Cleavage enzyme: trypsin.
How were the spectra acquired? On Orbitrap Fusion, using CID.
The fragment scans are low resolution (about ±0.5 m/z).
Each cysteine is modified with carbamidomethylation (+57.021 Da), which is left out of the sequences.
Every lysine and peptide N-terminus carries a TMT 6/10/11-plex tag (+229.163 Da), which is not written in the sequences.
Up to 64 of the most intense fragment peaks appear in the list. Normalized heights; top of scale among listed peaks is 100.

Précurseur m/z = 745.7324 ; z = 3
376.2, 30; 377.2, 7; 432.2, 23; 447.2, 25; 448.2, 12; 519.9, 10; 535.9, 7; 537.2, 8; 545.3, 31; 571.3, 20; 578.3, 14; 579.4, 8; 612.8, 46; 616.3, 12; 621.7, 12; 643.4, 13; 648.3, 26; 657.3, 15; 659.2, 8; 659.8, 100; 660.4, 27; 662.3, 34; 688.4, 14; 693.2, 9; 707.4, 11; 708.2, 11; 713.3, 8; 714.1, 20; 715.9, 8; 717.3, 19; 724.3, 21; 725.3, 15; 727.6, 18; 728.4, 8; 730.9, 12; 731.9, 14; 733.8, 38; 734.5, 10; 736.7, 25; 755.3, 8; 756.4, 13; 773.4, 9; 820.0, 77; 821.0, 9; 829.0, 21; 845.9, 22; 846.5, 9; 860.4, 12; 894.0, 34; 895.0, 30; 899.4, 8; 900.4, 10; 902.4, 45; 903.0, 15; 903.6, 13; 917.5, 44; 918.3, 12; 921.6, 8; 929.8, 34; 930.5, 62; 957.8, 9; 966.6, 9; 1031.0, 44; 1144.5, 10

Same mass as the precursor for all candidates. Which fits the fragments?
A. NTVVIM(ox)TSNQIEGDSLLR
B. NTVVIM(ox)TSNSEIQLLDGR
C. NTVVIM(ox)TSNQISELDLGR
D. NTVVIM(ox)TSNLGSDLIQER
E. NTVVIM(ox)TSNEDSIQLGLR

Choice D (NTVVIM(ox)TSNLGSDLIQER). Compare the matched b and y ions: 9 for A, 7 for B, 8 for C, 12 for D and 7 for E.

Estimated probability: 0.99
Peak labels:
432.2	y3
545.3	y4
616.3	y11++
643.4	b4
659.8	b10++
688.4	b11++
755.3	y6-H2O
756.4	b5
773.4	y6
845.9	b14++
860.4	y7
899.4	y8-H2O
902.4	b15++
917.5	y8
918.3	y8 isotope
966.6	b16++
1031.0	b17++
1144.5	y10